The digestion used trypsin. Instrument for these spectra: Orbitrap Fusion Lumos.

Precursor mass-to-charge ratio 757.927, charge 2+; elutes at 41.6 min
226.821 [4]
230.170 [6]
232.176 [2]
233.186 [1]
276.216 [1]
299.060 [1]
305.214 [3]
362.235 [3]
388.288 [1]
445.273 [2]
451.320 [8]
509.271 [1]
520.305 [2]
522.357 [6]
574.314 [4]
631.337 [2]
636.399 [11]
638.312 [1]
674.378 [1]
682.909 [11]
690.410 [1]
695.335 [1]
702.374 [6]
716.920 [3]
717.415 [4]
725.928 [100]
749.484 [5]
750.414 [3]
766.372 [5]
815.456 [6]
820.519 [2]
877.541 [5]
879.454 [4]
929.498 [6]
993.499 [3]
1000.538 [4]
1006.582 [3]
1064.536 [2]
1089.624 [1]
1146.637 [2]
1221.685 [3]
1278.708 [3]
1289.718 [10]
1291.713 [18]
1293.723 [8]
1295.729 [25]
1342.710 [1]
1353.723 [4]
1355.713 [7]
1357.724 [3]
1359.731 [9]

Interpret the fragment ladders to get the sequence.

The precursor has m/z 757.927 and charge 2+, which gives a neutral mass of 1513.839 Da.

Here is the y series, read from the C-terminus and starting from water plus a proton (19.018):
y1 451.320: +432.302 = K(+304.21)
y2 522.357: +71.037 = A
y3 636.399: +114.042 = N
y4 749.484: +113.085 = L/I
y5 820.519: +71.035 = A
y6 877.541: +57.022 = G
y7 1006.582: +129.041 = E
MH+ - last y ion: 508.26 = maybe C + T, or G + M(+15.99), after taking off the terminal +304.21; order not shown

b ladder from the N-terminus, baseline proton = 1.007:
b1 362.235: +361.228 = G with the terminal +304.21
b2 509.271: +147.036 = M(+15.99)
b3 638.312: +129.041 = E
b4 695.335: +57.023 = G
b5 766.372: +71.037 = A
b6 879.454: +113.082 = L/I
b7 993.499: +114.045 = N
b8 1064.536: +71.037 = A
Delta (MH+ - H2O - last b): 432.30 = K(+304.21)

Answer: the peptide is (tmtpro)-GM(ox)EGAINAK(tmtpro), with calculated mass 1513.842 Da. The ladders do not distinguish L from I.

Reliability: 99%
Matched peaks: 305.214 cleaved tag; 362.235 b1; 445.273 b2-CH4SO; 451.320 y1; 509.271 b2; 522.357 y2; 574.314 b3-CH4SO; 631.337 b4-CH4SO; 636.399 y3; 638.312 b3; 695.335 b4; 702.374 b5-CH4SO; 725.928 parent-CH4SO++; 749.484 y4; 766.372 b5; 815.456 b6-CH4SO; 820.519 y5; 877.541 y6; 879.454 b6; 929.498 b7-CH4SO; 993.499 b7; 1000.538 b8-CH4SO; 1006.582 y7; 1064.536 b8; 1089.624 y8-CH4SO